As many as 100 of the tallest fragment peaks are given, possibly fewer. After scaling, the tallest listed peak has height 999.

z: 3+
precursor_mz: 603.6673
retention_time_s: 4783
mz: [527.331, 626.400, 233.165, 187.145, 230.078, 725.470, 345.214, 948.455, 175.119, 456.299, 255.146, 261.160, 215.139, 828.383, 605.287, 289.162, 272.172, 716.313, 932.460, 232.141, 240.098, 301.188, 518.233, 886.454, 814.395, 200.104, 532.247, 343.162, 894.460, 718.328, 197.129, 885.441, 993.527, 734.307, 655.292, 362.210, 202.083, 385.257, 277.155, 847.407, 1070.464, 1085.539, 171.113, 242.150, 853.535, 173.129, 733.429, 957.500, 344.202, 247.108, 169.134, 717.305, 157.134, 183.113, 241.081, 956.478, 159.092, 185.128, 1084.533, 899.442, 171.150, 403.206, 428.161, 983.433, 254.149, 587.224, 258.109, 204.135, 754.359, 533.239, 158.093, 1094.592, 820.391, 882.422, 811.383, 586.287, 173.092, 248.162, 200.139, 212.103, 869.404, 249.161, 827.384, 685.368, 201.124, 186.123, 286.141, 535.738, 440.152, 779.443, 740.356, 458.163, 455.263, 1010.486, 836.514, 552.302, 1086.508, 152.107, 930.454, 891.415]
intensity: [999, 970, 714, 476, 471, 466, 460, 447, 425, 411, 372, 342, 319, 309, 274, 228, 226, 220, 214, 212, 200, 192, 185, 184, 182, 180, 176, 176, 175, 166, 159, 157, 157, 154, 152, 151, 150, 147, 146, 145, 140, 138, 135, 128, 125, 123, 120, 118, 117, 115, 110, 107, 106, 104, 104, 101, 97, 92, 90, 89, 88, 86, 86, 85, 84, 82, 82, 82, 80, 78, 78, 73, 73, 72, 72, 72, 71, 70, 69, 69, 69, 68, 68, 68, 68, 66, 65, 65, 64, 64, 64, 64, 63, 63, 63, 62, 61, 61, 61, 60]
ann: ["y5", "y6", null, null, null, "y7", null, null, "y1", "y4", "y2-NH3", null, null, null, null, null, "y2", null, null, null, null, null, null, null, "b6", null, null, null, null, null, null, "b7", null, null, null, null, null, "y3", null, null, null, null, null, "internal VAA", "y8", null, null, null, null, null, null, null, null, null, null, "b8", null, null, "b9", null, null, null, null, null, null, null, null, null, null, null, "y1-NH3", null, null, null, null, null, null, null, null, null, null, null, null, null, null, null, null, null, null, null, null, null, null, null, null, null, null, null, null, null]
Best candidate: K[+57.0215]IQEEEAAQVVAALPR, 80%; alternatively [+57.0215]-KIQEEEAAQVVAALPR, 5%
From protein: Vitellogenin (A0A8R2M827) | Protein positions: 525-540 | Species: Bombyx mori

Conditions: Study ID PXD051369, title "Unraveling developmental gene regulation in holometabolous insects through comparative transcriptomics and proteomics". Sample: Bombyx mori. Sample details: material: whole animal; time: egg, freshly laid (white); stage: egg. The protease here was trypsin. Peptides were fragmented with HCD and the spectra were recorded on Orbitrap Exploris 480.